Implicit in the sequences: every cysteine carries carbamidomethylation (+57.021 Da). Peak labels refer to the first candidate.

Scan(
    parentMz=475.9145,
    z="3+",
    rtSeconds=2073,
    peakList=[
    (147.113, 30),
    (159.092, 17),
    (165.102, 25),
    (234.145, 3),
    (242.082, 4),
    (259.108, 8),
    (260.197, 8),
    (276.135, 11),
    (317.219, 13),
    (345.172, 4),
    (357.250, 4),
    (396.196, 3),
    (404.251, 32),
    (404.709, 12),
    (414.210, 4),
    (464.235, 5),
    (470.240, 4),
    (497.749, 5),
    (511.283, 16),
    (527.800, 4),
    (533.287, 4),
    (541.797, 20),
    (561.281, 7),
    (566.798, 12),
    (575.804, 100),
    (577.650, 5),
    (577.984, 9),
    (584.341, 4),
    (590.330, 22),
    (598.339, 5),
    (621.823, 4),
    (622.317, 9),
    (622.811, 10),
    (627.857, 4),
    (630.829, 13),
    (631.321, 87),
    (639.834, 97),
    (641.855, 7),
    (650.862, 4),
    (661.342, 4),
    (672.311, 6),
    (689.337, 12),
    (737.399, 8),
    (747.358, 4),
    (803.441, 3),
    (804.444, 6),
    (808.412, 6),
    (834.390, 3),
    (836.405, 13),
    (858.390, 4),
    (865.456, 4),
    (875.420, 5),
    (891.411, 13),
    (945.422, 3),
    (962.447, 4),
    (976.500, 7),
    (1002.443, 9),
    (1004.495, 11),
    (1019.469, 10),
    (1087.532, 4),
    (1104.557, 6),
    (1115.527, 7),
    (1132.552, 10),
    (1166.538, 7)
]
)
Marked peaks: y1 (147.11); y2 (260.20); y3 (317.22); y4 (404.25); y5 (590.33); y6 (737.40); y7 (865.46); y8^2+ (511.28); y9^2+ (575.80); y10^2+ (639.83); b2 (276.14); b4 (561.28); b5 (689.34); b5^2+ (345.17); b6 (836.41); b9 (1166.54); y9-18^2+ (566.80); y10-18^2+ (630.83); b2-17 (259.11); b5-17 (672.31); a4 (533.29); a5 (661.34); a6 (808.41); precursor-17^3+ (470.24); int QER-18 (396.20); int QER (414.21); Imm-W (159.09)
Best candidate: FQERQFWSGLK [99%]
PTMs: none | Elemental formula: C67H96N18O17 | Monoisotopic mass: 1424.7201 Da | Share of listed intensity explained: 58% | Backbone bonds with an ion: 10 of 10 | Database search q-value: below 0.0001 | Protein match: Intron Large complex component GCFC2 (GCFC2, P16383) | Protein positions: 642-652 | Organism: Homo sapiens | Precursor neutral mass: 1424.722 Da | Residues whose order the peaks leave open: none

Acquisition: The study covers Homo sapiens and Mus musculus. Experimental condition: genotype: JMJD5 catalytically dead mutant. Protease used: trypsin. Spectra from Orbitrap Fusion Lumos, fragmentation method HCD.